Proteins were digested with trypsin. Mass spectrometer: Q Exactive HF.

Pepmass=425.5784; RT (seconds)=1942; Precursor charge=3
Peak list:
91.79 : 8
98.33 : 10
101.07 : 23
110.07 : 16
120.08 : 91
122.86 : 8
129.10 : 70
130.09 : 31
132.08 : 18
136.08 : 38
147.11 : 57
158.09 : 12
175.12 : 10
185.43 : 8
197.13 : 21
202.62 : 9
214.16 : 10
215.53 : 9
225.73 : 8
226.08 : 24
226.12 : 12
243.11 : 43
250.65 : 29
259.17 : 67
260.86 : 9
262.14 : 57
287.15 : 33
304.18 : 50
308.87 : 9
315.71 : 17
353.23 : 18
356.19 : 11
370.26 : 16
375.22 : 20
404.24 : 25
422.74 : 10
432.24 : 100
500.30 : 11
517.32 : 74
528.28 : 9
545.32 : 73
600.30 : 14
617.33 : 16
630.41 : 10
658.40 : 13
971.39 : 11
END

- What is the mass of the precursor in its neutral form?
  (m/z − 1.00728) × 3 = 1273.713 Da.

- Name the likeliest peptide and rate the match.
  FRQILNQIDK
Match confidence: 0.99

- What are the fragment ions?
  imm. Q 101.07
imm. F 120.08
y1-H2O 129.10
y1-NH3 130.09
y1 147.11
int NQ 243.11
y2 262.14
b2-NH3 287.15
b2 304.18
int LNQ 356.19
y3 375.22
a3 404.24
b3 432.24
a4 517.32
b4 545.32
y5-NH3 600.30
y5 617.33
a5 630.41
b5 658.40

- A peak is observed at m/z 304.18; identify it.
  The ion observed at m/z 304.18 is b2. It represents the first 2 residues (FR), charge 1+.